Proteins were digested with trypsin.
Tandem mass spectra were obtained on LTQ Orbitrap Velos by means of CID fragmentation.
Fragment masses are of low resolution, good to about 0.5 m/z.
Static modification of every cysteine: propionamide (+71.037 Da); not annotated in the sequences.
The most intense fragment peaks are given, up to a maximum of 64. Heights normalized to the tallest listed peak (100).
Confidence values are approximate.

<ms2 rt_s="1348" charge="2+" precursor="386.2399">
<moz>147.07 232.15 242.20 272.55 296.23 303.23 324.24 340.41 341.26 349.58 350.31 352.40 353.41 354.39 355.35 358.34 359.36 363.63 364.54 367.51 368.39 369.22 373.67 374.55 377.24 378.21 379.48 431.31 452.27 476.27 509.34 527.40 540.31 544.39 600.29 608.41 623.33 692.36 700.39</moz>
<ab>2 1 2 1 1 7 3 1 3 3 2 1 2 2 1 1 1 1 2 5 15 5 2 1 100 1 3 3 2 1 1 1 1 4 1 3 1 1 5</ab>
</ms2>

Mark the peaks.
precursor-H2O++	377.24
y3+	303.23
y5+	544.39
y4+	431.31
b6-NH3+	608.41
b3-NH3+	324.24
b3+	341.26
b4-NH3+	452.27
y1+	147.07

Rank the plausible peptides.
  QVLQGVK	0.95

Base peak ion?
m/z 377.24 is due to precursor-H2O++, that is, the whole peptide after loss of water.

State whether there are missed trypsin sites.
None were missed.

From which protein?
Methionine synthase (CD630_35960, Q181J6), residues 132 to 138.